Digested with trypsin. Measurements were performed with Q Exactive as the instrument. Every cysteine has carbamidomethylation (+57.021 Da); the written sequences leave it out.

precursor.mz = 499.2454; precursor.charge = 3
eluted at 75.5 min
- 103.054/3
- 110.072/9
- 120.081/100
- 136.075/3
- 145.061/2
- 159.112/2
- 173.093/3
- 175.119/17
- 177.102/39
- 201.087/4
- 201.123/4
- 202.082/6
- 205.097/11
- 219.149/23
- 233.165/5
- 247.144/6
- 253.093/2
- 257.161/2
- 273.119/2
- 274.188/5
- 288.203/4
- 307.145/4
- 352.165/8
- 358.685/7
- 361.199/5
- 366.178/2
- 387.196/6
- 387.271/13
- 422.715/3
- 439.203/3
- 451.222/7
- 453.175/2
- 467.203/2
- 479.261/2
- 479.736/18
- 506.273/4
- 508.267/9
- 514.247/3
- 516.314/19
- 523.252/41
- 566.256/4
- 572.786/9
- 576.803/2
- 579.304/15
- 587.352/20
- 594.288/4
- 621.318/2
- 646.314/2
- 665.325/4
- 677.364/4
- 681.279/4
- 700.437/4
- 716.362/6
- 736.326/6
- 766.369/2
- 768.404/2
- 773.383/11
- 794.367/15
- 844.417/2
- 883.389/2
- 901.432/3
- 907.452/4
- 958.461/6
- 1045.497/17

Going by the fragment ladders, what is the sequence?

The 3+ precursor at m/z 499.2454 corresponds to a neutral mass of 1494.714 Da.

Stepping through the y ions from the C-terminus, beginning from water plus a proton (19.018):
y1 175.119: +156.101 = R
y2 361.199: +186.080 = W
y3 508.267: +147.068 = F
y4 579.304: +71.037 = A
y5 716.362: +137.058 = H
y6 773.383: +57.021 = G
y7 844.417: +71.034 = A
y? 958.461: +114.044 = maybe N, or G + G
y? 1045.497: +87.036 = S
The whole peptide (MH+) lies 450.22 above the last y ion, matching a gap, left open

We read the b series from the N-terminus, starting from a proton (1.007):
b2 205.097: +204.090 = a mass that would fit F + G
b3 352.165: +147.068 = F

b 352.165 plus y 1045.497 differs from the neutral mass plus two protons by 99.07 = V

Together the steps give [gap 204.090]FVS[gap 114.044]AGHAFWR, with each open stretch written as its mass.

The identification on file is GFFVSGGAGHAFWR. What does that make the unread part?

GF accounts for the 204.090 gap (calc. 204.090).
GG accounts for the 114.044 gap (calc. 114.043).
The peptide's calculated mass is 1494.716 Da.

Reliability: confident
Fragment matches: 175.119 = y1, 361.199 = y2, 508.267 = y3, 579.304 = y4, 716.362 = y5, 358.685 = y5²⁺, 773.383 = y6, 387.196 = y6²⁺, 844.417 = y7, 422.715 = y7²⁺, 451.222 = y8²⁺, 958.461 = y9, 479.736 = y9²⁺, 1045.497 = y10, 523.252 = y10²⁺, 572.786 = y11²⁺, 646.314 = y12²⁺, 205.097 = b2, 352.165 = b3, 514.247 = y10-H2O²⁺, 177.102 = a2, 145.061 = int. SG, 202.082 = int. SGG, 219.149 = int. FV-CO, 247.144 = int. FV, 273.119 = int. SGGA, 110.072 = Imm-H, 120.081 = Imm-F